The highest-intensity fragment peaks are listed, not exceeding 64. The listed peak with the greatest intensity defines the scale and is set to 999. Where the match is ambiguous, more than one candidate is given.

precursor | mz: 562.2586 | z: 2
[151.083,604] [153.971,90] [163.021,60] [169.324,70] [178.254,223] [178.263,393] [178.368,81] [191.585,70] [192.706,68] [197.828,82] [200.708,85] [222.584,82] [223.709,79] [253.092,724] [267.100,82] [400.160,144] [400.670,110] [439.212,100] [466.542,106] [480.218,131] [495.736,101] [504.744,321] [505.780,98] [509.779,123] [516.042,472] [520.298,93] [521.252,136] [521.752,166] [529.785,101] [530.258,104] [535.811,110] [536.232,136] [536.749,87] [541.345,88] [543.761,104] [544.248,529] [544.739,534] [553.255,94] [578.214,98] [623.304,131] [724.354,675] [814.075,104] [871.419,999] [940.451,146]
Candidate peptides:
1. DHFTKDITM(+15.99) (very strong)
Chemical formula: C48H74N12O17S
Error: +1.0 ppm
Share of listed intensity explained: 39%
Cleavages seen: 5 of 8
Protein match: Regulator of G-protein signaling 5 (RGS5, O15539)
Species: Homo sapiens
Order not fixed by the main ion series: K5-I7, T8-M9
Ions assigned:
871.419	y7
253.092	b2
724.354	y6
504.744	y8++
940.451	b8-H2O
400.160	b3
623.304	y5
530.258	precursor-CH4SO++
495.736	y8-H2O++
553.255	precursor-H2O++
267.100	y2

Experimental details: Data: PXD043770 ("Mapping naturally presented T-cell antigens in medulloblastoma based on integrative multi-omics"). Sample origin: Homo sapiens. Sample details: material: brain tumor tissue; clinical group: medulloblastoma; extract: HLA class I immunoprecipitation (W6/32). Digestion protocol: none (no protease). Mass spectrometer Orbitrap Fusion Lumos, fragmentation CID.